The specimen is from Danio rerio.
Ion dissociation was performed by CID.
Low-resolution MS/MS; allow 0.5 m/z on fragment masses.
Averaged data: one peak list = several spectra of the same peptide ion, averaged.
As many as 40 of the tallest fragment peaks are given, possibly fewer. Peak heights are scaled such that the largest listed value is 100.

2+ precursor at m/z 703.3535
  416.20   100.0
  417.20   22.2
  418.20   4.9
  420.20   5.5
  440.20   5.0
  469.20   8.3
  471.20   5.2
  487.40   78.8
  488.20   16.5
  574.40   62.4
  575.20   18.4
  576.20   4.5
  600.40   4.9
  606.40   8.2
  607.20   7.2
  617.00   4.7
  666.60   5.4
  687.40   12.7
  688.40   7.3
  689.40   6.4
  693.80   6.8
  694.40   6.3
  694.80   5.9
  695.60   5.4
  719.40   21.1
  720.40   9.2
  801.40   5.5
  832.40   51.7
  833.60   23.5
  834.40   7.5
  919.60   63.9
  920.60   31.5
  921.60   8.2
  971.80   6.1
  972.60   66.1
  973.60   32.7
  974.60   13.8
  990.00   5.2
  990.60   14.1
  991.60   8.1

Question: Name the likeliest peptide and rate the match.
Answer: [Acetyl]-TEFWLISAPGDK - 99%

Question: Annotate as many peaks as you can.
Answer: 416.20 (y4), 487.40 (y5), 972.60 (b8-18), 919.60 (b7), 574.40 (y6), 832.40 (b6), 973.60 (b8-18 M+1), 920.60 (b7 M+1), 833.60 (b6 M+1), 417.20 (y4 M+1), 719.40 (b5), 488.20 (y5 M+1), 990.60 (b8), 687.40 (y7), 720.40 (b5 M+1), 606.40 (b4), 991.60 (b8 M+1), 688.40 (y7 M+1), 694.40 (prec-18^2), 420.20 (b3)

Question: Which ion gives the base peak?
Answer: The ion y4 gives the peak at m/z 416.20; it corresponds to the last 4 residues (PGDK), charge 1+.

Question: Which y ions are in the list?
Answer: y4, y5, y6 and y7.